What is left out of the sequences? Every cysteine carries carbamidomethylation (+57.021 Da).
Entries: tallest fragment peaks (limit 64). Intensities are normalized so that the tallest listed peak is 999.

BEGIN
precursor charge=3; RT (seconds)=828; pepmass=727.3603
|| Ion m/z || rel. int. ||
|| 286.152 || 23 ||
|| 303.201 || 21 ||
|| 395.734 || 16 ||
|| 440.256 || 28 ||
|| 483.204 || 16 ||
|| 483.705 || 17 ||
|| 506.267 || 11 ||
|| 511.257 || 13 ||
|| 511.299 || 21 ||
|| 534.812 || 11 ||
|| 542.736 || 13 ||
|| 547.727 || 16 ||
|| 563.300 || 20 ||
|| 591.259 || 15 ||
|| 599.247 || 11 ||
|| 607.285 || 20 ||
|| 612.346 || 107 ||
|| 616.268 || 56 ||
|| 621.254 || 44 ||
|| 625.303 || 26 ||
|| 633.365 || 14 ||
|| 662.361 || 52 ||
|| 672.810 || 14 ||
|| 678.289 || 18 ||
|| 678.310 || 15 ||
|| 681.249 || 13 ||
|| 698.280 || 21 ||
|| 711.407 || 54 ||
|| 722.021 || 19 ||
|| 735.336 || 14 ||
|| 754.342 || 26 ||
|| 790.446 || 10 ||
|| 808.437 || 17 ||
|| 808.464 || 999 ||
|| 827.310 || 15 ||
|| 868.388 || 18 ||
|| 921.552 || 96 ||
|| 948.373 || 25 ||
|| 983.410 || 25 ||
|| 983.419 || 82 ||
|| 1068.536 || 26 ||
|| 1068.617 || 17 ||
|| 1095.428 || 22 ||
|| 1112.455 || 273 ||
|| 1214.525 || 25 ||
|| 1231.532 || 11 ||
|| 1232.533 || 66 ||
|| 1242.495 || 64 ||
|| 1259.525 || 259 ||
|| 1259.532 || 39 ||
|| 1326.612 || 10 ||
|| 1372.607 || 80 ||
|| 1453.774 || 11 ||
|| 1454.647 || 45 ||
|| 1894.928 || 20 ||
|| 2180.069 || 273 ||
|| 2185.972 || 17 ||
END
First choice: ERPGANENDEFIPVTAHGVK
Confidence in the match: 60%
Next best: ERPGANENDEFLPVTAHGVK [35%]
The I/L forms fit the peaks equally well.
Observed mass: 2179.059 Da
Peaks accounted for (top candidate): 808.464 is y8; 1112.455 is b10; 2180.069 is parent; 612.346 is y6; 921.552 is y9; 983.419 is b9; 1372.607 is b12; 1242.495 is b11-17; 711.407 is y7; 621.254 is b11-18^2+; 1259.532 is b11; 440.256 is y4; 625.303 is b6; 754.342 is b7; 286.152 is b2; 1095.428 is b10-17; 303.201 is y3; 511.299 is y5; 607.285 is b6-18; 1894.928 is y18; 868.388 is b8; 678.289 is b12-17^2+; 1068.617 is y10; 483.705 is b9-17^2+; 547.727 is b10-18^2+; 395.734 is y8-18^2+; 483.204 is b9-18^2+; 735.336 is b13^2+; 511.257 is b5; 534.812 is y10^2+; 1231.532 is a11; 506.267 is internal-PVTAH; 790.446 is y8-18

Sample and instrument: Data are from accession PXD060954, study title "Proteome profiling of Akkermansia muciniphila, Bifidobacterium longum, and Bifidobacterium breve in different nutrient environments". Organism(s): Akkermansia muciniphila ATCC BAA-835. Recorded for this sample: strain: ATCC BAA-835; treatment: monoculture; medium: BHI base medium; material: cell pellet; time: 24 h. The sample was digested using trypsin. Run on timsTOF Pro.